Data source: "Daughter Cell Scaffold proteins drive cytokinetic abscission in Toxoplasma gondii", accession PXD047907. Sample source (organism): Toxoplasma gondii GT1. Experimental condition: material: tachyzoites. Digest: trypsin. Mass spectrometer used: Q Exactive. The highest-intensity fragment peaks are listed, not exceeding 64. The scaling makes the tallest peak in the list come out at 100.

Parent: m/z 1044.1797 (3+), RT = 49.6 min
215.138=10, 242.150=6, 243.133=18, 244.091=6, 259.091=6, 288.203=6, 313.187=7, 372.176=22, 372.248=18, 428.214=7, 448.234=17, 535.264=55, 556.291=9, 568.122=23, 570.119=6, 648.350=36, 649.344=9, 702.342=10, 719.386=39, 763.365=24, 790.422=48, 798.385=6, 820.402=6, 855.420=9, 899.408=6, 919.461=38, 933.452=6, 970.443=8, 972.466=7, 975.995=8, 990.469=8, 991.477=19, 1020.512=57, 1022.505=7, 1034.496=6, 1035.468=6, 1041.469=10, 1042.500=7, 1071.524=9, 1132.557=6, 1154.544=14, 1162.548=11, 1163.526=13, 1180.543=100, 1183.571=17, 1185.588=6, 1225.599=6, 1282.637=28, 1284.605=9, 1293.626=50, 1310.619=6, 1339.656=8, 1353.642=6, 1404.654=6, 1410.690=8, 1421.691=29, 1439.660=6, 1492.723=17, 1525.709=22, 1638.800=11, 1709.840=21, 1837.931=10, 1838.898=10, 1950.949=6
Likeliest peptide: LEELAANTHGFVGADLAQLC[Carbamidomethyl]TEAALSC[Carbamidomethyl]IR (99%)
Molecular formula: C133H216N38O45S2
Calculated monoisotopic mass: 3129.5223 Da
Precursor mass error: -1.6 ppm
Cleavages seen: 20 of 28
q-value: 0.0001
Source protein: Cell division protein CDC48CY (TGGT1_273090, A0A125YX44)
Residues: 402-430
Organism: Toxoplasma gondii
Precursor neutral mass: 3129.517 Da
Order not shown by the fragments: L1-E2, L4-A5, A6-F11, I28-R29
Labelled peaks: 215.138: a2, 242.150: internal QL, 243.133: b2, 244.091: internal GAD, 259.091: internal EE, 288.203: y2, 313.187: internal LAQ, 372.176: b3, 428.214: internal DLAQ, 448.234: y3, 535.264: y4, 556.291: b5, 648.350: y5, 702.342: y12-H2O^2, 719.386: y6, 763.365: b15^2, 790.422: y7, 855.420: b17^2, 919.461: y8, 975.995: b19^2, 1020.512: y9, 1162.548: y10-H2O, 1163.526: y10-NH3, 1180.543: y10, 1183.571: b11, 1282.637: b12, 1293.626: y11, 1339.656: b13, 1404.654: y12-NH3, 1410.690: b14, 1421.691: y12, 1492.723: y13, 1525.709: b15, 1638.800: b16, 1709.840: b17